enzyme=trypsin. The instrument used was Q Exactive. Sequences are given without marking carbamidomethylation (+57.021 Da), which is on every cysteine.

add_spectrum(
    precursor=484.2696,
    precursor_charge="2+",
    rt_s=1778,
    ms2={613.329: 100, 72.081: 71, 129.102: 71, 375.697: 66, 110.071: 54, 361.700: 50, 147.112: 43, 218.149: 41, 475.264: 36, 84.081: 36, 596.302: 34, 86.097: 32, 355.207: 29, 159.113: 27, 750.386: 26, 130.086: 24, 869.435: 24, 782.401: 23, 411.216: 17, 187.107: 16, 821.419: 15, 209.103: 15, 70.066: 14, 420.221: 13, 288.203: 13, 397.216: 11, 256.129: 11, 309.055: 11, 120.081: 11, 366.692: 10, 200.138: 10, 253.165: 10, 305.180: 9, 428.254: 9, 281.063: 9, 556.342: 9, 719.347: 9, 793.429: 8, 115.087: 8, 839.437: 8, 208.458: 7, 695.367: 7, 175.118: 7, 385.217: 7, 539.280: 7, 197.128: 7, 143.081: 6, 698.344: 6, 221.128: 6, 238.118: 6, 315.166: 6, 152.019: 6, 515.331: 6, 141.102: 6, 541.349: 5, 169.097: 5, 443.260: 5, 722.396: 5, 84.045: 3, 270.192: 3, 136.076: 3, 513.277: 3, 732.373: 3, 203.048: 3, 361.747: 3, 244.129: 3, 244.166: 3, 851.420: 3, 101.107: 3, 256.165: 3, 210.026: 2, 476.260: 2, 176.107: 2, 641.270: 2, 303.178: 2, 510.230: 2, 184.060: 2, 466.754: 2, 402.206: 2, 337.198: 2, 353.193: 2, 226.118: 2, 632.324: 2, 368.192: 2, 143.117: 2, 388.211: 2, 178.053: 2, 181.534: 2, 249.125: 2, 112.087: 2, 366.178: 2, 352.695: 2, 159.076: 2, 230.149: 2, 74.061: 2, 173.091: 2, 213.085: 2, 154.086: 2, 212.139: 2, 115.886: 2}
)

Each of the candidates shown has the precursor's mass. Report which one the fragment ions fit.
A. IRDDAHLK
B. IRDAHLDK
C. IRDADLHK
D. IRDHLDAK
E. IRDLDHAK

E = IRDLDHAK.

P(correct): 0.99
Fragment assignments:
immonium K-NH3: 84.081
immonium L/I: 86.097
immonium K: 101.107
immonium H: 110.071
immonium R-NH3: 112.087
y1-H2O+: 129.102
y1-NH3+: 130.086
y1+: 147.112
y2-H2O+: 200.138
int(HA): 209.103
y2+: 218.149
b2-NH3+: 253.165
b2+: 270.192
y3-H2O+: 337.198
y3+: 355.207
int(LDH): 366.178
b6-H2O++: 366.692
b3-NH3+: 368.192
b6++: 375.697
b3+: 385.217
b7-H2O++: 402.206
b7++: 411.216
prec-H2O++: 475.264
b5-NH3+: 596.302
b5+: 613.329
y6+: 698.344
a6+: 722.396
b6-H2O+: 732.373
b6+: 750.386
a7+: 793.429
b7+: 821.419